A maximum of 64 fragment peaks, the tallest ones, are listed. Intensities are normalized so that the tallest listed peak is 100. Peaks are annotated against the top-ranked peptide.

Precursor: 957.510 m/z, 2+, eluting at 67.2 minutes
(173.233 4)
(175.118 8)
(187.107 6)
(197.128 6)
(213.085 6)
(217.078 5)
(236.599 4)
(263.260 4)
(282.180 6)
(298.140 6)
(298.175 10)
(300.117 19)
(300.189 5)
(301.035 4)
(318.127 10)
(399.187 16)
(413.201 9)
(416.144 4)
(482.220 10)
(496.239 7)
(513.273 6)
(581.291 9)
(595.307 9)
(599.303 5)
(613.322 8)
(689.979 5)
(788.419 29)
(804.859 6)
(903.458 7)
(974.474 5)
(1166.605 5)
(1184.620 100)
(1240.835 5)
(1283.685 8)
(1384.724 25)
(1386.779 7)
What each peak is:
| m/z | ion |
|---|---|
| 175.118 | y1 |
| 788.419 | y7 |
| 903.458 | y8 |
| 974.474 | y9 |
| 1184.620 | y11 |
| 1283.685 | y12 |
| 1384.724 | y13 |
| 187.107 | b2 |
| 1166.605 | y11-H2O |
| 298.140 | b3-H2O |
| 399.187 | b4-H2O |
| 613.322 | b6-H2O |
| 197.128 | int. VP |
| 217.078 | int. SE |
| 282.180 | int. PLA |
| 298.175 | int. TVP |
| 300.117 | int. SET-H2O |
| 300.189 | int. TVV |
| 318.127 | int. SET |
ID: VSETITVPLADGQETVVR
Confidence: probable, 90%
Competing matches: none found
PTMs: none
Chemical formula: C82H140N22O30
Cleavages seen: 8 of 17
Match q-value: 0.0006
Protein's organism: Nitrospira moscoviensis

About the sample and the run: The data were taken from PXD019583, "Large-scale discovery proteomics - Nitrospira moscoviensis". The sample was taken from Nitrospira moscoviensis. Conditions of this sample: run type: fraction series; strain: M-1; genome: NZ_CP011801.1; material: cells; medium: NOB mineral salts medium with nitrite; setting: membrane bioreactor, steady state; extract: soluble protein fraction, high pH reversed-phase fractionated; fraction: high pH fraction 3. The peptides come from proteins digested with trypsin. For these measurements the instrument was Q Exactive.